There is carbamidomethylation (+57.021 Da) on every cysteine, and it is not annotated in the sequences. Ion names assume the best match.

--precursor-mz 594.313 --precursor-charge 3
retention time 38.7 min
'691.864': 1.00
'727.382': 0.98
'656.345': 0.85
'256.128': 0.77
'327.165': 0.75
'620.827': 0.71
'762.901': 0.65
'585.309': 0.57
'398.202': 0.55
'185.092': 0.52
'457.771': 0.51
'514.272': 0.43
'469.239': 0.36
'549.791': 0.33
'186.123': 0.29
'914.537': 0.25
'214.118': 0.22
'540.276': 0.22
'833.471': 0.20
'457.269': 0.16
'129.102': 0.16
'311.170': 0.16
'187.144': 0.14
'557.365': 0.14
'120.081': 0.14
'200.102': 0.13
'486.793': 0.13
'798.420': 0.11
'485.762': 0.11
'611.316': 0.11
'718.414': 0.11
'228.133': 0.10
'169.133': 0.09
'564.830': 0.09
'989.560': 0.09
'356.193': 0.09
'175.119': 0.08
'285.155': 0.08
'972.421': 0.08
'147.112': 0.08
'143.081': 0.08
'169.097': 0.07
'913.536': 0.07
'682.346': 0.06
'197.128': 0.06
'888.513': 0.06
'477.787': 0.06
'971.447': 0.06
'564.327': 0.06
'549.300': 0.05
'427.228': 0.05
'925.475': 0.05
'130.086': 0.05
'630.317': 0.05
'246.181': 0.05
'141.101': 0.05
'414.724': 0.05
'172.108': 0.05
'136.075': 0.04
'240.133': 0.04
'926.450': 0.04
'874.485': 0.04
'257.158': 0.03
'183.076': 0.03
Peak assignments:
| m/z | ion |
|---|---|
| 175.12 | y1 |
| 762.90 | y20(2+) |
| 798.42 | y21(2+) |
Possible identities:
- (+43.01)-AAAAAAAAAAAAAALAAAAGGGR | 55%
- something else | 45%

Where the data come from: organism=Homo sapiens. Peptides were fragmented with HCD.